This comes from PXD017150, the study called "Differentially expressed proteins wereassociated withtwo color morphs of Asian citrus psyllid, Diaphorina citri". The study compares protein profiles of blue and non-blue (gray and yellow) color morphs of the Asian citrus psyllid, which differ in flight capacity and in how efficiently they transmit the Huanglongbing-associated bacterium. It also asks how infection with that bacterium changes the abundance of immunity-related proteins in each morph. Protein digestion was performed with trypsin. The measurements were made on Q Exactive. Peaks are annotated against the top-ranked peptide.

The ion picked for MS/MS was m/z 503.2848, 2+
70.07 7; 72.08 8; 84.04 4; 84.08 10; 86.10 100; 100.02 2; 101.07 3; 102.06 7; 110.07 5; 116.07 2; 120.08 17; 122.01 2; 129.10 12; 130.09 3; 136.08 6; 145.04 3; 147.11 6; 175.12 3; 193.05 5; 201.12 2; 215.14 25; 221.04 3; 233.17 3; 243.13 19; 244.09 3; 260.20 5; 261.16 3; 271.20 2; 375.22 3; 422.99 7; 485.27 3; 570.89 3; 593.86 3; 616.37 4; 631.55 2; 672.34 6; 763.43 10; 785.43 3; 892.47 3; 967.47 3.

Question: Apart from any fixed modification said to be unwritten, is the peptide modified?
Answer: No, none to report.

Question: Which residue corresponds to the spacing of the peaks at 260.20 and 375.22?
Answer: Gap: 115.02 | Match: aspartate (D) | Residue mass: 115.03

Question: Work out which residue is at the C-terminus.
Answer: Lysine, written K.

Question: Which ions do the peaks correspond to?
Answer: 147.11: y1 +K, 260.20: y2 +L, 375.22: y3 +D, 616.37: y5 +LQ, 763.43: y6 +F, 243.13: b2 +LE, 129.10: y1-H2O, 130.09: y1-NH3, 485.27: b4-H2O, 215.14: a2, 233.17: int. FL-CO, 244.09: int. QD, 261.16: int. FL, 84.04: E-H2O immonium, 84.08: K-NH3 immonium, 86.10: L/I immonium, 101.07: Q immonium, 102.06: E immonium, 120.08: F immonium

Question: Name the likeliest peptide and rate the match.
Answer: LEFLQDLK
Conf.: 99%

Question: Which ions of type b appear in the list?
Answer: b2.

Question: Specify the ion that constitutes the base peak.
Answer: What appears at m/z 86.10 is L/I immonium, namely the immonium ion of leucine or isoleucine.